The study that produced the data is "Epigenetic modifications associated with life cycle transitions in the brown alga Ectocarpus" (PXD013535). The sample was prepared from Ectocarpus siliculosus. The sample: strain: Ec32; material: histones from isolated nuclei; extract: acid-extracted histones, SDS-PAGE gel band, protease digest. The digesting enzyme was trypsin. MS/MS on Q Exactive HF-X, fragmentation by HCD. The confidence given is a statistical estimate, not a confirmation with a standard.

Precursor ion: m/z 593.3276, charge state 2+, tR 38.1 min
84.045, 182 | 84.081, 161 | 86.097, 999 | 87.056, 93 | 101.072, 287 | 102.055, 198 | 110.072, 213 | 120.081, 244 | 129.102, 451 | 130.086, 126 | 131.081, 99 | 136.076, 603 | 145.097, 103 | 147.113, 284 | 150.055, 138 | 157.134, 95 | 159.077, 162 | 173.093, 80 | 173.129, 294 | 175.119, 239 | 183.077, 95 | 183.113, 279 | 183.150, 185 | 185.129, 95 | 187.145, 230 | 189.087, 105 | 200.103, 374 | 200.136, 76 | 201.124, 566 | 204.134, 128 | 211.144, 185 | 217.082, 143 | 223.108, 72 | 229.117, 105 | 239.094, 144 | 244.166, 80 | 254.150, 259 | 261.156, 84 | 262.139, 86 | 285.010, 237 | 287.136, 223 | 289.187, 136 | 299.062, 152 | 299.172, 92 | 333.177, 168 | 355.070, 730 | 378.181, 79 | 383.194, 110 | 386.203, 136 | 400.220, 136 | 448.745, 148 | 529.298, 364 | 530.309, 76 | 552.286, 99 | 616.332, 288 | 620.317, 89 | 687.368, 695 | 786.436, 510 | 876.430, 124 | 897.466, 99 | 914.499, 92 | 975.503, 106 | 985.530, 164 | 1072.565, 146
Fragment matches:
y1 +K 147.113
y2 +D 262.139
y3 +A 333.177
y5 +PV 529.298
y6 +S 616.332
y7 +A 687.368
y8 +V 786.436
y9 +Q 914.499
y10 +A 985.530
y11 +S 1072.565
b2 +IS 201.124
b4 +AQ 400.220
y1-H2O 129.102
y1-NH3 130.086
y9-NH3 897.466
y9-H2O^2 448.745
b2-H2O 183.113
b3-H2O 254.150
b4-NH3 383.194
a2 173.129
a3 244.166
int(SA-CO) 131.081
int(SA) 159.077
int(AQ) 200.103
int(SAQ) 287.136
int(AQV) 299.172
int(SAQV) 386.203
imm Q-NH3 84.045
imm K-NH3 84.081
imm L/I 86.097
imm Q 101.072
Sequence: ISAQVASPVADK (99%)
Monoisotopic mass: 1184.6401 Da; Precursor error: +0.5 ppm; Protein: Uncharacterized protein (Esi_0015_0028, D8LFG8); Location: 412-423; Protein's organism: Ectocarpus siliculosus; Observed mass: 1184.641 Da